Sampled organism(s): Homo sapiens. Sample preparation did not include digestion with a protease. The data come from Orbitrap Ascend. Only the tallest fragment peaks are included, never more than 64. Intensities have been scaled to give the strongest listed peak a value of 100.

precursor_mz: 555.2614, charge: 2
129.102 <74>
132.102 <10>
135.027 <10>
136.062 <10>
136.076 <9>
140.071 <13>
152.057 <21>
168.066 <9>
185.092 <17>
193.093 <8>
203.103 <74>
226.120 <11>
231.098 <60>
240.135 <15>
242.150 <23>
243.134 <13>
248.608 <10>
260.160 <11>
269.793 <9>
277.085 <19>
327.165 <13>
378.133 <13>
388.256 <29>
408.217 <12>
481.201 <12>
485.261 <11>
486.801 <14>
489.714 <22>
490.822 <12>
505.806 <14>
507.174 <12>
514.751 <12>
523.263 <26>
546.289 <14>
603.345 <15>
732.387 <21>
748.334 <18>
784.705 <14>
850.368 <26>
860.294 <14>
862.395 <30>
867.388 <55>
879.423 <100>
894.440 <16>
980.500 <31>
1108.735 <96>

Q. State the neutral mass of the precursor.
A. 1108.508 Da, i.e. (m/z − 1.00728) × 2.

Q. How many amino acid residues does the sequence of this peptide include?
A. Residues: 9.

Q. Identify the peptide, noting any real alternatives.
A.
1. TEM(+15.99)ESQKQL - 99%

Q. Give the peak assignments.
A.
- 132.10: y1
- 203.10: a2
- 231.10: b2
- 242.15: y2-H2O
- 243.13: y2-NH3
- 260.16: y2
- 277.09: internal-EM(+15.99)
- 378.13: b3
- 388.26: y3
- 481.20: b8-NH3 2+
- 489.71: b8 2+
- 507.17: b4
- 523.26: parent-CH4SO 2+
- 603.35: y5
- 732.39: y6
- 850.37: b7
- 862.40: y7-NH3
- 879.42: y7

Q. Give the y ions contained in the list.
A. y1, y2, y3, y5, y6 and y7.